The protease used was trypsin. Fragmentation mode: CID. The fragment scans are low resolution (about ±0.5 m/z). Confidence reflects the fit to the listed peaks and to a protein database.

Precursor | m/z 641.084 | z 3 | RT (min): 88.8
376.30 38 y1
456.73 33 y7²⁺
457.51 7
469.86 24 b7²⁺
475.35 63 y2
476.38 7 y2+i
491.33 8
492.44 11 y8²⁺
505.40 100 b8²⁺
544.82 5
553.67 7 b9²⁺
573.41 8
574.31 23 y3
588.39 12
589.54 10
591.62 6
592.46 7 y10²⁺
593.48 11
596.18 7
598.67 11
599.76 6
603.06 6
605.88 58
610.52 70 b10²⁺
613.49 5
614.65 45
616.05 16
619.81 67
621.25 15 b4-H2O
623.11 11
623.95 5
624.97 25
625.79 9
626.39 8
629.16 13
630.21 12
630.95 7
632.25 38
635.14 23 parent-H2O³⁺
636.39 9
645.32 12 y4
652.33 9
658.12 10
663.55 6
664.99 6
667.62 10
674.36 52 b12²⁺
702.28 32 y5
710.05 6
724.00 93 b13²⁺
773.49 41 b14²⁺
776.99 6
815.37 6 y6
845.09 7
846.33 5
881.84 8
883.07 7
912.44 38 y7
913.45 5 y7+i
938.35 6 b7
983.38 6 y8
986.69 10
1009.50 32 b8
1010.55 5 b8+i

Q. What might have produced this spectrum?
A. [TMT6plex]-RGPVVTVAPLGAVVK[TMT6plex] (0.99)

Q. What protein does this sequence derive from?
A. Peroxisomal leader peptide-processing protease (Tysnd1, Q9DBA6), residues 202 to 216.

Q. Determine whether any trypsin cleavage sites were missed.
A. 1, after R1.

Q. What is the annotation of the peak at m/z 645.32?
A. The ion y4 gives the peak at m/z 645.32; it corresponds to the last 4 residues (AVVK), charge 1+.